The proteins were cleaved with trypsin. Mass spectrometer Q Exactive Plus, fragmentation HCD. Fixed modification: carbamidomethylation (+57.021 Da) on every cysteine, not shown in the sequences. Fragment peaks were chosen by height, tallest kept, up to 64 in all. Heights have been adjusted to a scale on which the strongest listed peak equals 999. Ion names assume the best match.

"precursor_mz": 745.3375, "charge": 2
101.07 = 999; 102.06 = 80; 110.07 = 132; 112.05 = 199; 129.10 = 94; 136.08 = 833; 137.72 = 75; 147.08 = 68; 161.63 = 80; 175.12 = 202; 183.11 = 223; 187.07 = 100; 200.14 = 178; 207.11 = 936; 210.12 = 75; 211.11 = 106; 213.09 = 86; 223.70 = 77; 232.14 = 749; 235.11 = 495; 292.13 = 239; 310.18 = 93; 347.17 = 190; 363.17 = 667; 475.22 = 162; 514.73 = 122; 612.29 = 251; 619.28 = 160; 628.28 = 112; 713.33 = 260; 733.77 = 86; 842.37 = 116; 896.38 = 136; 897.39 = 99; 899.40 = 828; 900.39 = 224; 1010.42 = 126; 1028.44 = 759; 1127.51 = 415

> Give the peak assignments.
y1 at 175.12; y2 at 232.14; y3 at 347.17; y4 at 475.22; y5 at 612.29; y6 at 713.33; y7 at 842.37; y8 at 899.40; y9 at 1028.44; y9(2+) at 514.73; y10 at 1127.51; y11(2+) at 628.28; b2 at 235.11; b3 at 363.17; y9-H2O at 1010.42; y11-H2O(2+) at 619.28; a2 at 207.11; EG internal at 187.07; YQ internal at 292.13; Q immonium at 101.07; E immonium at 102.06; H immonium at 110.07; Y immonium at 136.08

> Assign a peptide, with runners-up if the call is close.
AYQVEGETHQDGR (prob. 99%)

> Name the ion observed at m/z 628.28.
The peak at m/z 628.28 comes from y11(2+), that is, the last 11 residues (QVEGETHQDGR), charge 2+.

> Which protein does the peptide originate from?
Beta-glucosidase 43 (BGLU43, Q9LV34), residues 47 to 59; it is shared, with other genes numbering 8.

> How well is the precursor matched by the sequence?
The calculated m/z comes out at 745.3369, for an error of +0.7 ppm.